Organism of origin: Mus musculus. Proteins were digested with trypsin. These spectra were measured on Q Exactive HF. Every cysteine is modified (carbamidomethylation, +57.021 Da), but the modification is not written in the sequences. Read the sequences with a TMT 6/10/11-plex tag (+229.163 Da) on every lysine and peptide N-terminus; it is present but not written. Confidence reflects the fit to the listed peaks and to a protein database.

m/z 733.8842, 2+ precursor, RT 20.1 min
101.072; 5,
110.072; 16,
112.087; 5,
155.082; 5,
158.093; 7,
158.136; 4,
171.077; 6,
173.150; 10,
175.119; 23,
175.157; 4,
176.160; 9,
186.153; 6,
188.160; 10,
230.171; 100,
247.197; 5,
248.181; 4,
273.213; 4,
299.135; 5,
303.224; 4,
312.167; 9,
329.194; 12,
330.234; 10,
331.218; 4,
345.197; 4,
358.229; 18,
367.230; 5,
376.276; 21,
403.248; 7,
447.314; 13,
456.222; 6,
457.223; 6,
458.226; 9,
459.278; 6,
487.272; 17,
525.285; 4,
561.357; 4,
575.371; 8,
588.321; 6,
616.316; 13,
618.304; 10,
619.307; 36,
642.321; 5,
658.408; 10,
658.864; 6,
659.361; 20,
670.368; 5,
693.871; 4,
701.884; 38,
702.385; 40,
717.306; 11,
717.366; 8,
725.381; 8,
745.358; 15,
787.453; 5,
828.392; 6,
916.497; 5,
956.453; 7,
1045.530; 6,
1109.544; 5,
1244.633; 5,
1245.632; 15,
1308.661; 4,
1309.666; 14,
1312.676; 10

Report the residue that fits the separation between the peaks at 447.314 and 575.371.
The distance between the peaks is 128.057, which fits the residue mass of glutamine (Q), 128.059.

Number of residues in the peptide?
Length: 8 residues.

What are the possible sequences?
QEEEM[+15.9949]QAK (99%)

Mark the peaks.
230.171 = intact tag | 702.385 = precursor-CH4SO²⁺ 13C | 701.884 = precursor-CH4SO²⁺ | 376.276 = y1 | 358.229 = b1 | 487.272 = b2 | 745.358 = b4 | 616.316 = b3 | 447.314 = y2 | 658.408 = y4-CH4SO | 330.234 = a1 | 575.371 = y3 | 717.366 = a4 | 956.453 = b6-CH4SO | 828.392 = b5-CH4SO | 588.321 = a3 | 459.278 = a2 | 787.453 = y5-CH4SO | 916.497 = y6-CH4SO | 1109.544 = y7 | 101.072 = Q immonium